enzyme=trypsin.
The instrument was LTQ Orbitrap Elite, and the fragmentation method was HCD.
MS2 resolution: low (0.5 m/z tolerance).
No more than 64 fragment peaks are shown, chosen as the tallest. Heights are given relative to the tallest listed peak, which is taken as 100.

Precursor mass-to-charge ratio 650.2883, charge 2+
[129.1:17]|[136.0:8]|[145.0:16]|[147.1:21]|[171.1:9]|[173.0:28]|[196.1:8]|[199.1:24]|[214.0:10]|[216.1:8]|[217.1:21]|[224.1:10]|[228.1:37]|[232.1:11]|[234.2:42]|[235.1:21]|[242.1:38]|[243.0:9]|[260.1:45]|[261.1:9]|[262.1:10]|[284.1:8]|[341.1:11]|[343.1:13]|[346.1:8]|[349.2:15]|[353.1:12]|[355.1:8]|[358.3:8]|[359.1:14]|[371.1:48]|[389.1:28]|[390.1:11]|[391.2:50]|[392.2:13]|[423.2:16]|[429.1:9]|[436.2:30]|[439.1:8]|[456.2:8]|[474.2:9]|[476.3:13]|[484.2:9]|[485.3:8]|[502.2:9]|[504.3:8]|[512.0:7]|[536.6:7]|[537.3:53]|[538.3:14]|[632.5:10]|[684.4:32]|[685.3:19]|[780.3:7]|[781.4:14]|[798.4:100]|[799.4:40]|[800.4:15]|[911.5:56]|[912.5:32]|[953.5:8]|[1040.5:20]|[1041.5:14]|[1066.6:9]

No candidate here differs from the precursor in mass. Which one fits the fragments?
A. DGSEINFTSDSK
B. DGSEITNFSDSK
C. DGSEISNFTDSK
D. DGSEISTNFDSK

Choice A, DGSEINFTSDSK. Count of matched b and y ions: 16 for A, 13 for B, 12 for C and 12 for D.

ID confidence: firm
Fragment assignments: 147.1 y1 | 234.2 y2 | 349.2 y3 | 436.2 y4 | 537.3 y5 | 684.4 y6 | 798.4 y7 | 911.5 y8 | 456.2 y8(2+) | 1040.5 y9 | 173.0 b2 | 260.1 b3 | 389.1 b4 | 502.2 b5 | 1066.6 b10 | 129.1 y1-18 | 216.1 y2-18 | 217.1 y2-17 | 780.3 y7-18 | 781.4 y7-17 | 242.1 b3-18 | 371.1 b4-18 | 484.2 b5-18 | 145.0 a2 | 232.1 a3 | 474.2 a5 | 538.3 y5 iso1 | 685.3 y6 iso1 | 799.4 y7 iso1 | 912.5 y8 iso1 | 1041.5 y9 iso1